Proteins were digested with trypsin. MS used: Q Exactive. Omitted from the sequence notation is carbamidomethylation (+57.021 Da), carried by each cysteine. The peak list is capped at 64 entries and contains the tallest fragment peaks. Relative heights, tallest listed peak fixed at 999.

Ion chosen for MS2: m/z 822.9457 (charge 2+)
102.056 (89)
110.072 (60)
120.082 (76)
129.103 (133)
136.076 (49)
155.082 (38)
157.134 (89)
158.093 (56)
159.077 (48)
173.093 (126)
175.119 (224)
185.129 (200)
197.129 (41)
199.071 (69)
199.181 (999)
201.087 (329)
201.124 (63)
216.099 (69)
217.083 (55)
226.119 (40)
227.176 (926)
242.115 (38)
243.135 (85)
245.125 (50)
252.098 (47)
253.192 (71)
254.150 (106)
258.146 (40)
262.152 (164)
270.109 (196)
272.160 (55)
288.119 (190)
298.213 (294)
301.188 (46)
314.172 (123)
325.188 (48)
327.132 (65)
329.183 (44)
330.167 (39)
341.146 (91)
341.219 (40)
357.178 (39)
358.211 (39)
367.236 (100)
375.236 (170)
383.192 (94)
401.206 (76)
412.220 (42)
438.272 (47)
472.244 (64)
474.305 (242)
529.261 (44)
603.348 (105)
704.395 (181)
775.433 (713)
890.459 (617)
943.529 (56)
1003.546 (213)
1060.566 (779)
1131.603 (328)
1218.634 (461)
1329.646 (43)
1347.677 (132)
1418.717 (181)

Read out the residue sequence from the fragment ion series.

In neutral form, the 2+ precursor at m/z 822.9457 has a mass of 1643.877 Da.

Reading from the C-terminal end, the y series starts at water plus a proton (19.018):
y1 175.119: +156.101 = R
y2 262.152: +87.033 = S
y3 375.236: +113.084 = L/I
y4 474.305: +99.069 = V
y5 603.348: +129.043 = E
y6 704.395: +101.047 = T
y7 775.433: +71.038 = A
y8 890.459: +115.026 = D
y9 1003.546: +113.087 = L/I
y10 1060.566: +57.020 = G
y11 1131.603: +71.037 = A
y12 1218.634: +87.031 = S
y13 1347.677: +129.043 = E
y14 1418.717: +71.040 = A
The whole peptide (MH+) lies 226.17 above the last y ion, matching perhaps L/I + L/I

Reading from the N-terminal end, the b series starts at a proton (1.007):
b2 227.176: +226.169 = perhaps L/I + L/I
b3 298.213: +71.037 = A

The steps fix {226.169}AESAGLDATEVLSR, where a mass stands for residues that they leave open. I and L are not distinguished.

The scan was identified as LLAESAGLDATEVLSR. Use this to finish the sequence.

226.169: LL, 226.168 by calculation
Total: 1643.873 Da calculated, 1643.877 Da from the precursor.

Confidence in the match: firm
Fragment ions:
102.056	Imm-E
155.082	AT-H2O internal
157.134	LA-CO internal
158.093	y1-NH3
159.077	SA internal
173.093	AT internal
175.119	y1
185.129	LA internal
199.071	ES-H2O internal
199.181	a2
201.087	AE internal
201.124	LS internal
216.099	SAG internal
217.083	ES internal
227.176	b2
245.125	y2-NH3
262.152	y2
270.109	AES-H2O internal
288.119	AES internal
298.213	b3
314.172	LAE internal
329.183	SAGL internal
330.167	TEV internal
357.178	AGLD internal
358.211	y3-NH3
375.236	y3
401.206	LAES internal
474.305	y4
603.348	y5
704.395	y6
775.433	y7
890.459	y8
1003.546	y9
1060.566	y10
1131.603	y11
1218.634	y12
1347.677	y13
1418.717	y14